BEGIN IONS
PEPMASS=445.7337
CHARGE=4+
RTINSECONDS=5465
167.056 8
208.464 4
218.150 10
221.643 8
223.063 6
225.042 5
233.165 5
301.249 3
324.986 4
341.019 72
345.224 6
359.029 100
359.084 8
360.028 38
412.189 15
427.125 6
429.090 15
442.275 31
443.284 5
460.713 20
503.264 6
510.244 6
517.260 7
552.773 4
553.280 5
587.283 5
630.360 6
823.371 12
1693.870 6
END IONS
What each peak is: 345.224 (y3 +GLR), 442.275 (y4 +P), 221.643 (y4++), 510.244 (b4), 823.371 (b7 +PTD), 412.189 (b7++), 460.713 (b8++ +P), 517.260 (b9++ +L), 552.773 (b10++ +A), 587.283 (b11-H2O++)
Sequence: DTRHPTDPLASFPGLR - good, 90%
Modifications: none | Molecular formula: C78H122N24O24 | Calculated mass: 1778.9064 Da | Error: -0.4 ppm | Intensity explained: 27% | Bonds covered: 7 of 15 | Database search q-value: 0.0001 | Observed mass: 1778.906 Da

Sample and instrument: Source organism: Mus musculus. Proteins were cut into peptides with trypsin. Which instrument and fragmentation? Orbitrap Exploris 480 and HCD.